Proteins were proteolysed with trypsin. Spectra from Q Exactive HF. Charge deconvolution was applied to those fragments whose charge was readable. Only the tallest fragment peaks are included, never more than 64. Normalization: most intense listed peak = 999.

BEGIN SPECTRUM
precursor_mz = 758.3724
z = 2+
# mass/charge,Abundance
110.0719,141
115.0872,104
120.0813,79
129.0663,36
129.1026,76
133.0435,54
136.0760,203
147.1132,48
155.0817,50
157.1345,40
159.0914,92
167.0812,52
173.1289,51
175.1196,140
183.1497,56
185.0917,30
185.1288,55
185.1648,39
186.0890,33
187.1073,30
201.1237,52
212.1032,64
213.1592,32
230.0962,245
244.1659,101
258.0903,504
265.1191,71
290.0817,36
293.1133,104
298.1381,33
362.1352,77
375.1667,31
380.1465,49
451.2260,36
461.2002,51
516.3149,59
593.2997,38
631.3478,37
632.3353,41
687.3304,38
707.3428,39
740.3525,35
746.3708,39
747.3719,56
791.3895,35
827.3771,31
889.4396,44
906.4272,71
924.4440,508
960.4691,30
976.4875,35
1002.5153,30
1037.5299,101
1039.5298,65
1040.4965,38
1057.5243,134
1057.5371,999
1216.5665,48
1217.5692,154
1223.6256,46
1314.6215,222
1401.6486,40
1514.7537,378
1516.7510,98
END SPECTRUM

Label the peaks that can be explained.
175.12 y1
740.35 y6
924.44 y8
1037.53 y9
1223.63 y11
293.11 b2
380.15 b3
906.43 y8-18
362.14 b3-18
461.20 b4-18
265.12 a2
136.08 Y immonium

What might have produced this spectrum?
{"YESVLPSVESYSR": 0.99}

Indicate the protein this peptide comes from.
ZZ-type domain-containing protein (SMACR_07844, A0A8S8ZQ93), residues 485 to 497.

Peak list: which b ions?
b2 and b3.

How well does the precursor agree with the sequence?
Calculated m/z 758.3699 implies an error of +3.3 ppm.